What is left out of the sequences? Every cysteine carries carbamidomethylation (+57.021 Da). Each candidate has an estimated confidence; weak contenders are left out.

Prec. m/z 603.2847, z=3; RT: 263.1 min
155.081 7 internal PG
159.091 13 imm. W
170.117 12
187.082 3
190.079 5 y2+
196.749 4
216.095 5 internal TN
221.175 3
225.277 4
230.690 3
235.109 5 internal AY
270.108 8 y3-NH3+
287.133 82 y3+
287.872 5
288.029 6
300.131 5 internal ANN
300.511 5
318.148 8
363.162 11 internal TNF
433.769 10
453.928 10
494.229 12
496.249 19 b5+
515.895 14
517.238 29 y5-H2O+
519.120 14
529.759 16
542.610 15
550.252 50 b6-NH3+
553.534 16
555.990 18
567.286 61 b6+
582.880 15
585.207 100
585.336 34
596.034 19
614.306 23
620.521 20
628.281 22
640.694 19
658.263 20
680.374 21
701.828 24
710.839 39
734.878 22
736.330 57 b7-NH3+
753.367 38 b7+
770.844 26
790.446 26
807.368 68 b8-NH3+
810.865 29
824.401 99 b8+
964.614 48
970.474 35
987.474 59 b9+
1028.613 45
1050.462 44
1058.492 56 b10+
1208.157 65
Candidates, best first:
  PVANNAWAYATNFTPGN - 99%
Elemental formula: C82H114N22O25 | Mass error: -0.2 ppm | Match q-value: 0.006 | Residues whose order the peaks leave open: P1-N5, T11-T14, G16-N17

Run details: Taxon: Physcomitrium patens. Protease for the digest: trypsin. The spectra were recorded on LTQ Orbitrap Velos.